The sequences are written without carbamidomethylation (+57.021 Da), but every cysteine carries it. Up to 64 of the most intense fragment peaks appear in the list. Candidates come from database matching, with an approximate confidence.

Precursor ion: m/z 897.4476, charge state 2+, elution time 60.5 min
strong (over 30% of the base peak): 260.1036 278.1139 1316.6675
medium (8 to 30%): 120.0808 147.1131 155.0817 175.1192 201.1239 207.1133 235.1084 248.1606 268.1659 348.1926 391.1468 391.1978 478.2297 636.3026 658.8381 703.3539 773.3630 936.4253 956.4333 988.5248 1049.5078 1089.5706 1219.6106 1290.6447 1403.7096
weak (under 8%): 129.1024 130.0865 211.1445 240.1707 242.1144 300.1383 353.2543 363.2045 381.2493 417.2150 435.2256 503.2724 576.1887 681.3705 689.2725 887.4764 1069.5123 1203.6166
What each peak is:
147.1131: y1
248.1606: y2
636.3026: y5
773.3630: y6
936.4253: y7
1049.5078: y8
1219.6106: y10
1316.6675: y11
658.8381: y11^2
1403.7096: y12
278.1139: b2
391.1978: b3
478.2297: b4
129.1024: y1-H2O
130.0865: y1-NH3
260.1036: b2-H2O
363.2045: a3
155.0817: PG internal
201.1239: LS internal
242.1144: SPG internal
268.1659: PGI internal
348.1926: FLS internal
381.2493: PGII internal
576.1887: YHCD internal
681.3705: PGIIYH internal
120.0808: Imm-F
Sequence: [+43.0058]-SFLSPGIIYHCDLTK
Chance of being right: 0.99
Mods: carbamylation on the N-terminus | Molecular formula: C81H124N20O24S | Calculated monoisotopic mass: 1792.8818 Da | Explained intensity: 74% | Cleavages seen: 10 of 14 | Taxon: Homo sapiens | Neutral mass: 1792.881 Da

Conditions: The sample derives from Homo sapiens. Sample conditions: clinical group: histologically normal; time: adult; material: monocytes; extract: basic reversed-phase peptide fractionation; method: basic reversed-phase fractionation, LTQ Orbitrap Elite; fraction: 02. Fragmentation: HCD.